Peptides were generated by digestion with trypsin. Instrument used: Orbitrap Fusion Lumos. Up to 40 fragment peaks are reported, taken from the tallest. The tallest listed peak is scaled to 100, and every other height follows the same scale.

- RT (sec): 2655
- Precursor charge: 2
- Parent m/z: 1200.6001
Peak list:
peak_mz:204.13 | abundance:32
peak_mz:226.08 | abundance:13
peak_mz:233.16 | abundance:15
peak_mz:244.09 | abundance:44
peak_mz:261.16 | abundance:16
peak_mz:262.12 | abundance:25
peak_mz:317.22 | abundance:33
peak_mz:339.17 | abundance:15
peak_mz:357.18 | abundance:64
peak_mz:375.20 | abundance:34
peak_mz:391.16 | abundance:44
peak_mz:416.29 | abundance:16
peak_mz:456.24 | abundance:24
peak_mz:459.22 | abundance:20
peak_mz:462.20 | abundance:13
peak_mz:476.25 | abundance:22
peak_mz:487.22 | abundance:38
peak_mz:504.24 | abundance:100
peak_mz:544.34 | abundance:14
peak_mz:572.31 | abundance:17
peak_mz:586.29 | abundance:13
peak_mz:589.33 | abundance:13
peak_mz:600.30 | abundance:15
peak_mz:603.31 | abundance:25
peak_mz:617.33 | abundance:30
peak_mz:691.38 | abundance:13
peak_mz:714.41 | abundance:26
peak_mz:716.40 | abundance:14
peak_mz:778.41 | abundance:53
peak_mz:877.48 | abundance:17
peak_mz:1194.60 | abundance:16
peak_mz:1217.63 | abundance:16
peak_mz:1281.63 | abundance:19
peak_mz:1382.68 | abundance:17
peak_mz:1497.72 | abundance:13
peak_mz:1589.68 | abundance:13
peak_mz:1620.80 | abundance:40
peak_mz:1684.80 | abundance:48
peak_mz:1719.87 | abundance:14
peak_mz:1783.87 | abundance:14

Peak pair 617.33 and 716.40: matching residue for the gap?
Here the gap is 99.07, a match for valine (V) with its residue mass of 99.07.

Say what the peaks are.
204.13 y2, 226.08 int(NE-H2O), 233.16 a2, 244.09 int(NE), 261.16 b2, 262.12 int(FN), 317.22 y3, 339.17 int(NEL-H2O), 357.18 int(NEL), 375.20 b3, 391.16 int(FNE), 416.29 y4, 456.24 int(NELV), 462.20 int(VSM[+15.9949]Q), 476.25 a4, 487.22 b4-NH3, 504.24 b4, 544.34 y5, 589.33 a5, 600.30 b5-NH3, 617.33 b5, 691.38 y6, 714.41 y7-CH4SO, 716.40 b6, 778.41 y7, 877.48 y8, 1194.60 y11, 1217.63 y12-CH4SO, 1281.63 y12, 1382.68 y13, 1620.80 y16-CH4SO, 1684.80 y16, 1719.87 y17-CH4SO, 1783.87 y17

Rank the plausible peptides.
IFNELVSTNTSSTEVSM[+15.9949]QVIGK, firm

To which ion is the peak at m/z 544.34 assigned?
m/z: 544.34 | Ion: y5 | Description: the last 5 residues (QVIGK), charge 1+